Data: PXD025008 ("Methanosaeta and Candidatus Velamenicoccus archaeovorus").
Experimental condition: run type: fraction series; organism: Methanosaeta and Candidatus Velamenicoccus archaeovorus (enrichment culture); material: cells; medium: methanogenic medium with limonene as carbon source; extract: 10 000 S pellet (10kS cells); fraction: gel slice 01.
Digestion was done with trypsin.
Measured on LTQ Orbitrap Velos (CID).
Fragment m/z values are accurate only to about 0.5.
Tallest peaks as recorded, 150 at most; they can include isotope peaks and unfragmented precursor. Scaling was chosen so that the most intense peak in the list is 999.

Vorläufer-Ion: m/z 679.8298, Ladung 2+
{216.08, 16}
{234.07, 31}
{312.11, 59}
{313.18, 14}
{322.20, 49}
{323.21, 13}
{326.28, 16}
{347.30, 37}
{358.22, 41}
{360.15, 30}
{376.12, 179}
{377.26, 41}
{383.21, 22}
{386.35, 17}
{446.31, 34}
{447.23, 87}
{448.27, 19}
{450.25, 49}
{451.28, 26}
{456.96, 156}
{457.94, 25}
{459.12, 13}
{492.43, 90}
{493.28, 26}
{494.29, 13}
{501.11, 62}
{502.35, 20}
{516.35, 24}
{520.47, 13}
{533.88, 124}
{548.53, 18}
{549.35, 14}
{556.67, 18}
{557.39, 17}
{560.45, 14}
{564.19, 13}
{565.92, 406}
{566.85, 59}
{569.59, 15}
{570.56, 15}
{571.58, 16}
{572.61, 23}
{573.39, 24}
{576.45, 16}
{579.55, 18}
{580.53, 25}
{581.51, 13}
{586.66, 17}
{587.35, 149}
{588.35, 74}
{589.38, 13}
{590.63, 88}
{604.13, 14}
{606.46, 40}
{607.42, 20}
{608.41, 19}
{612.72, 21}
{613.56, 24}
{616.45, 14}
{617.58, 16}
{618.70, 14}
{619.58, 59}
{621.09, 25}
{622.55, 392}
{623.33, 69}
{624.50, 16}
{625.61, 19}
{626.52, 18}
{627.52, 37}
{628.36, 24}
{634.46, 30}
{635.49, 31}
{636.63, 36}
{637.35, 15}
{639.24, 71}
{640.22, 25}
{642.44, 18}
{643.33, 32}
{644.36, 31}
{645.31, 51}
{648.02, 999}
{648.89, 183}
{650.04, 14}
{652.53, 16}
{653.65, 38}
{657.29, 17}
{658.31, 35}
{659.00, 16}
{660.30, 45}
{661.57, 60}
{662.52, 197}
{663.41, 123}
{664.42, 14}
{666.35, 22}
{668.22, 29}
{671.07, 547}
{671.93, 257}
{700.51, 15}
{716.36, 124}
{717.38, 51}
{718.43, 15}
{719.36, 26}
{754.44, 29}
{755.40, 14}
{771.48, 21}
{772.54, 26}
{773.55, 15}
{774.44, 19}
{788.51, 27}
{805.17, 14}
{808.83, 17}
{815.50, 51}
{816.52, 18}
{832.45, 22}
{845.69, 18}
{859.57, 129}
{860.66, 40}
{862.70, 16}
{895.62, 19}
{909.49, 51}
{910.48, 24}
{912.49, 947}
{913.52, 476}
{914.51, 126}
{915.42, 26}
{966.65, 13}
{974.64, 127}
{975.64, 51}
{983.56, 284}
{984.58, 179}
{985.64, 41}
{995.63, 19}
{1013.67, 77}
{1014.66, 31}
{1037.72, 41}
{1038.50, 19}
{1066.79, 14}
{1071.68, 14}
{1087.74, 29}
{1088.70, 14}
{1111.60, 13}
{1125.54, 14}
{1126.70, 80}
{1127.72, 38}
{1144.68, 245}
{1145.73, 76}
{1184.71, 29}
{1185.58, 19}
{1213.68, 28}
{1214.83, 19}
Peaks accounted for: y2 at 322.20, b3-H2O at 358.22, b3 at 376.12, b3 iso1 at 377.26, b4 at 447.23, b4 iso1 at 448.27, y3 at 450.25, y7(2+) at 456.96, y8(2+) at 492.43, y9(2+) at 565.92, y4 at 587.35, y4 iso1 at 588.35, y10(2+) at 622.55, b6 at 643.33, p-H2O(2+) at 671.07, y5 at 716.36, y5 iso1 at 717.38, b7-H2O at 754.44, b7-H2O iso1 at 755.40, y6 at 815.50, y6 iso1 at 816.52, b8 at 909.49, b8 iso1 at 910.48, y7 at 912.49, y7 iso1 at 913.52, y8 at 983.56, y8 iso1 at 984.58, b10 at 1184.71, b10 iso1 at 1185.58
Matches:
1. DLM[Oxidation]APVEHQFR - 0.99
PTMs: oxidation on M3
Cleavages seen: 10 of 10
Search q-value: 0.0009
Measured neutral mass: 1357.645 Da